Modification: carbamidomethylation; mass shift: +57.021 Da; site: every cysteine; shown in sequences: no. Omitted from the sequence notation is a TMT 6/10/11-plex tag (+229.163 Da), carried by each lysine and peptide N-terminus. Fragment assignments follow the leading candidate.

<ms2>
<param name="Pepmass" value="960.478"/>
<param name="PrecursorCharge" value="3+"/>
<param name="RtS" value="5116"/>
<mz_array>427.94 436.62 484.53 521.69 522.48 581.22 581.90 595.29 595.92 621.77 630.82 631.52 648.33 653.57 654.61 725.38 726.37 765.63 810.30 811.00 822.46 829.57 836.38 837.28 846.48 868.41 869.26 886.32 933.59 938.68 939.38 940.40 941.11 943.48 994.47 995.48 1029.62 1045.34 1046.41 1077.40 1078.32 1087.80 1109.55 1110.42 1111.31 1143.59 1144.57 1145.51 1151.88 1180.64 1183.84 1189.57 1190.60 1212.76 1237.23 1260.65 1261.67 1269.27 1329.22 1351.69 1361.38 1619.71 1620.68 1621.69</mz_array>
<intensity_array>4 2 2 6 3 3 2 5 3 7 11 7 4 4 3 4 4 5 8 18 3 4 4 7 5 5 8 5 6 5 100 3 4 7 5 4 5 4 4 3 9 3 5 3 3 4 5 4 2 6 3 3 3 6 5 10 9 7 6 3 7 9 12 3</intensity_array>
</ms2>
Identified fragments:
ion	m/z
y7	822.46
y9 +GD	994.47
y10 +D	1109.55
y15	1619.71
y15²⁺	810.30
b4	648.33
b9	1189.57
b10 +A	1260.65
b10²⁺	630.82
b14²⁺	829.57
b16²⁺ +LD	943.48
b18²⁺ +GD	1029.62
y18-H2O²⁺ or y18-NH3²⁺	939.38
y9 13C	995.48
y10 13C	1110.42
b9 13C	1190.60
b10 13C	1261.67
y15 13C	1620.68
Matches: {"DGFVHSIGFAPGDQLDGDYVNAVTR": 0.90}
Modified residues: only the fixed ones; Elemental formula: C125[13C]4H192N33[15N]O41; Explained intensity: 48%; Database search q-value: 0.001; Source protein: Enoyl-[acyl-carrier-protein] reductase [NADH] FabI (fabI, P0AEK5); Taxon: Escherichia coli; Precursor neutral mass: 2878.412 Da; Cleavage: one end was not made by the enzyme; Order not fixed by the main ion series: D1-V4, H5-F9, P11-Q14, G17-D18, Y19-R25

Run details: The analysed material came from Escherichia coli. The sample: strain: DH5-alpha; material: cell lysate digest; medium: LB broth. Cleaved with trypsin. Tandem mass spectra were obtained on Orbitrap Fusion by means of CID fragmentation. Low-resolution MS/MS; allow 0.5 m/z on fragment masses.